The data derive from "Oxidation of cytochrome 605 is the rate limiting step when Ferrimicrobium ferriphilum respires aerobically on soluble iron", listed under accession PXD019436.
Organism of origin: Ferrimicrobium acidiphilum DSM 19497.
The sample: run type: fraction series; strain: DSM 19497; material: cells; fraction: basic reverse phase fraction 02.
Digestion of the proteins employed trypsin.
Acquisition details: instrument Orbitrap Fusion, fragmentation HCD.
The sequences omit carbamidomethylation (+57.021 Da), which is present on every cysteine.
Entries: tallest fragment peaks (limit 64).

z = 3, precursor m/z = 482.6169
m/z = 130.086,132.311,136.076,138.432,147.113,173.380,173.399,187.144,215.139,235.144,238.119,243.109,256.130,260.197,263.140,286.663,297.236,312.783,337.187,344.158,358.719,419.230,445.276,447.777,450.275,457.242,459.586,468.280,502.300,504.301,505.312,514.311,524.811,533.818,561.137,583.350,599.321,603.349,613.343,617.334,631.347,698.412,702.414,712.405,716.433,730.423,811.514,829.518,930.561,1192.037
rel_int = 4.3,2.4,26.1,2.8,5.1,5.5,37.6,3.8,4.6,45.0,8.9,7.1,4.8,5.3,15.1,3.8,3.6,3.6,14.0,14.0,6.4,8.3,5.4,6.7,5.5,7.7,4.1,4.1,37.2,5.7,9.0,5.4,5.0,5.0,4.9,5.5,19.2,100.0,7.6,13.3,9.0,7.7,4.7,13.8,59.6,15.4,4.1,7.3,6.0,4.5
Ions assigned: 147.113 y1+, 260.197 y2+, 445.276 y4+, 502.300 y5+, 603.349 y6+, 716.433 y7+, 358.719 y7++, 829.518 y8+, 930.561 y9+, 514.311 y10++, 263.140 b2+, 419.230 b4+, 617.334 b6+, 730.423 b7+, 130.086 y1-NH3+, 811.514 y8-H2O+, 505.312 y10-H2O++, 533.818 y11-H2O++, 583.350 y12-H2O++, 599.321 b6-H2O+, 712.405 b7-H2O+, 235.144 a2+, 187.144 int TL-CO, 215.139 int TL, 238.119 int GPT-H2O, 243.109 int GNA, 256.130 int GPT, 344.158 int TGNA, 136.076 Y immonium
Candidate: YVVGPTLLTGNAIK [high]
Monoisotopic mass: 1444.8290 Da | Explained intensity: 76% | Backbone bonds with an ion: 10 of 13 | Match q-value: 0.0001 | Protein match: Protein translocase subunit SecD (secD, A0A0D8FXC6) | Measured neutral mass: 1444.829 Da